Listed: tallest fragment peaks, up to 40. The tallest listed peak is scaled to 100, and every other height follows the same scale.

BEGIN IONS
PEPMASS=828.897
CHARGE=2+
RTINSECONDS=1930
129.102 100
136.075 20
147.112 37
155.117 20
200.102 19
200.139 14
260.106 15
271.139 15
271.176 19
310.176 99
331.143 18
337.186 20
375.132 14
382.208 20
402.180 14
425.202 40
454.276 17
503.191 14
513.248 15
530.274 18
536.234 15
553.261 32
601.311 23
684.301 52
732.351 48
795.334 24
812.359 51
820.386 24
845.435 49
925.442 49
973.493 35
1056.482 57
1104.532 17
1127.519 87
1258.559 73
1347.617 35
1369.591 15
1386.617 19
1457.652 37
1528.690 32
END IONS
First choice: KAAQMAMIQMQDYK [very high, 99%]
Elemental formula: C70H117N19O21S3
Calculated mass: 1655.7834 Da
Cleavages seen: 13 of 13
Precursor neutral mass: 1655.779 Da
Residues the ladder does not order: none
Identified fragments: 129.102 (y1-H2O) | 136.075 (Y immonium) | 147.112 (y1) | 200.102 (int(AQ)) | 200.139 (b2) | 260.106 (int(QM)) | 271.139 (int(AAQ)) | 271.176 (b3) | 310.176 (y2) | 331.143 (int(AQM)) | 375.132 (int(MQD)) | 382.208 (b4-NH3) | 402.180 (int(AAQM)) | 425.202 (y3) | 503.191 (int(QMQD)) | 513.248 (b5-NH3) | 530.274 (b5) | 536.234 (y4-NH3) | 553.261 (y4) | 601.311 (b6) | 684.301 (y5) | 732.351 (b7) | 795.334 (y6-NH3) | 812.359 (y6) | 820.386 (precursor-NH3^2) | 845.435 (b8) | 925.442 (y7) | 973.493 (b9) | 1056.482 (y8) | 1104.532 (b10) | 1127.519 (y9) | 1258.559 (y10) | 1347.617 (b12) | 1369.591 (y11-NH3) | 1386.617 (y11) | 1457.652 (y12) | 1528.690 (y13)

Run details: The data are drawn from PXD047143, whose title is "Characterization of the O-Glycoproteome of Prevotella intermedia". The sample analysed here came from Prevotella intermedia ATCC 25611 = DSM 20706. Recorded for this sample: strain: ATCC 25611. Protease: trypsin. Acquisition instrument: Orbitrap Fusion Lumos.